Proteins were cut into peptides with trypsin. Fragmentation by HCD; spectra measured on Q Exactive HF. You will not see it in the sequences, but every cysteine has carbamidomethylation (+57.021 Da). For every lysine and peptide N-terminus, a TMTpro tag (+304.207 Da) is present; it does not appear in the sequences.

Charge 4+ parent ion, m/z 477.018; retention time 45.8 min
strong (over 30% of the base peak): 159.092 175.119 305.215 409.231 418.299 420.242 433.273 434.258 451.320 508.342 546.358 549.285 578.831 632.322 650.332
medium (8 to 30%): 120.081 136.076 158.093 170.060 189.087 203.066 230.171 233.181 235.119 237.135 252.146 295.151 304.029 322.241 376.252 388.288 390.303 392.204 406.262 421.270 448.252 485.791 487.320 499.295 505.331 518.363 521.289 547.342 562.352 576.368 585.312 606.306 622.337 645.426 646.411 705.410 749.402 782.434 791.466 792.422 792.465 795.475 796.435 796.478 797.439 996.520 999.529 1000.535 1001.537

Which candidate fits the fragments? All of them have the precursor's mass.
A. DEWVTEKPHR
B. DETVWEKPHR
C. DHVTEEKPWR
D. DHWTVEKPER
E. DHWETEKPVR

Final answer: B, DETVWEKPHR. Count the b and y ions that match: 7 for A, 10 for B, 2 for C, 2 for D and 2 for E.

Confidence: 0.99
Assignments:
y1: 175.119
y3: 409.231
y4²⁺: 421.270
y5²⁺: 485.791
y6²⁺: 578.831
b1: 420.242
b2: 549.285
b3: 650.332
b4: 749.402
b8²⁺: 797.439
y1-NH3: 158.093
y2-NH3: 295.151
y3-NH3: 392.204
b3-H2O: 632.322
a2: 521.289
a3: 622.337
internal PH: 235.119
internal EK: 562.352
imm(W): 159.092
cleaved tag: 305.215